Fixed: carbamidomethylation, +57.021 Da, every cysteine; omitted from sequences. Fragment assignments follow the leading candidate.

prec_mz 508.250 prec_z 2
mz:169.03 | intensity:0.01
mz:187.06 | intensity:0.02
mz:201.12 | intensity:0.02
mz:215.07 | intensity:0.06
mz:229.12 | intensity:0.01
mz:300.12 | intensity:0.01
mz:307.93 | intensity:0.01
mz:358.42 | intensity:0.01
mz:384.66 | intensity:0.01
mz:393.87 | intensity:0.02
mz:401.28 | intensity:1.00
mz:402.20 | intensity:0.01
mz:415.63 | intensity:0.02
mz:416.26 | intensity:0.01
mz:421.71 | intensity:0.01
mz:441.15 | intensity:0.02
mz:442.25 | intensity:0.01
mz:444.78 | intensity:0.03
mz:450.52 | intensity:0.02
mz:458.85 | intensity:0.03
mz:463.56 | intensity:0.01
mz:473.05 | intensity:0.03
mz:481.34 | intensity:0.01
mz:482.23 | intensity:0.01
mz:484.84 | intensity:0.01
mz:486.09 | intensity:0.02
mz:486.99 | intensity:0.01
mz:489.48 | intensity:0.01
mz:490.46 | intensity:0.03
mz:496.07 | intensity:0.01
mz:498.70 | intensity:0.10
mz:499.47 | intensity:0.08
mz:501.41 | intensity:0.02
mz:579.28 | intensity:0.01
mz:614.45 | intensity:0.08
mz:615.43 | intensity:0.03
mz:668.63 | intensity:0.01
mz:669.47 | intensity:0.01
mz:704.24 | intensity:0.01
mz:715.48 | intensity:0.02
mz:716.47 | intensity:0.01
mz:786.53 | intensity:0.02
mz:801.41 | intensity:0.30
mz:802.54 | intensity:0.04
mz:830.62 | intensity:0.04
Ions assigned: b2 215.07, y7++ 401.28, y8++ 458.85, y7 801.41, y7 M+1 802.54
Ranked matches: {"VDPEEVAEK": 0.98}
Mods: none
Calculated mass: 1014.4870 Da
Explained intensity: 62%
Cleavages seen: 2 of 8
Protein match: Bifunctional malic/malolactic enzyme (ytsJ, O34962)
Protein positions: 393-401
Peptide ends: one end was not made by the enzyme

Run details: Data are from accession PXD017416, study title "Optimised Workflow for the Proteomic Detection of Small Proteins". The material is from Bacillus subtilis subsp. subtilis str. 168. Sample details: strain: 168 trp+; material: cells (intracellular proteins); extract: Lys-C digest; method: LTQ Orbitrap Elite, CID. MS/MS fragmentation: CID. Fragment masses are of low resolution, good to about 0.5 m/z.